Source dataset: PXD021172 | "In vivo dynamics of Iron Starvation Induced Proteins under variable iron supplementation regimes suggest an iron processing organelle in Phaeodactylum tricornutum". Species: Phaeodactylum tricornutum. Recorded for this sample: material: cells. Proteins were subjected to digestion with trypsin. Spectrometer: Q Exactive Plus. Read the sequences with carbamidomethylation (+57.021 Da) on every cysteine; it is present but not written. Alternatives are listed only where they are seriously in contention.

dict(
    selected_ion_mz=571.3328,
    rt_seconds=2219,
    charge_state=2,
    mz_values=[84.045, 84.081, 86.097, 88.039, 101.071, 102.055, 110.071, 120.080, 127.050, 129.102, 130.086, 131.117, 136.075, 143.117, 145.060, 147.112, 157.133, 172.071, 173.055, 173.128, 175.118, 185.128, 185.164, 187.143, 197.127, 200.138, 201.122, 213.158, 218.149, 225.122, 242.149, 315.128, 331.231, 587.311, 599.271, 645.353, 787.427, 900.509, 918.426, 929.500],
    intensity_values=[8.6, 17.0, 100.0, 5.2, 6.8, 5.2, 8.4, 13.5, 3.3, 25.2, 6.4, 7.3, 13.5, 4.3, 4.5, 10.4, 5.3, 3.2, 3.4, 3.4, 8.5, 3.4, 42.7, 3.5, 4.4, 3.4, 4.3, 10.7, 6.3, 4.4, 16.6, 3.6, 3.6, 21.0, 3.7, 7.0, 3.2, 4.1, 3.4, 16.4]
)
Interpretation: IQITVPGATNK (probable)
PTMs: none
Formula: C50H88N14O16
Calculated monoisotopic mass: 1140.6503 Da
Error: +0.7 ppm
Share of listed intensity explained: 52%
Backbone bonds with an ion: 4 of 10
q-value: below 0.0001
Protein: Glutathione transferase (PHATRDRAFT_39711, B7G9E9)
Residues: 28-38
Taxon: Phaeodactylum tricornutum
Stretches of unproven order: I1-Q2, T4-V5, P6-N10
Peak annotations: 147.11 is y(1), 587.31 is y(6), 787.43 is y(8), 900.51 is y(9), 242.15 is b(2), 129.10 is y(1)-H2O, 130.09 is y(1)-NH3, 225.12 is b(2)-NH3, 84.05 is Q-NH3 immonium, 84.08 is K-NH3 immonium, 86.10 is L/I immonium, 101.07 is Q immonium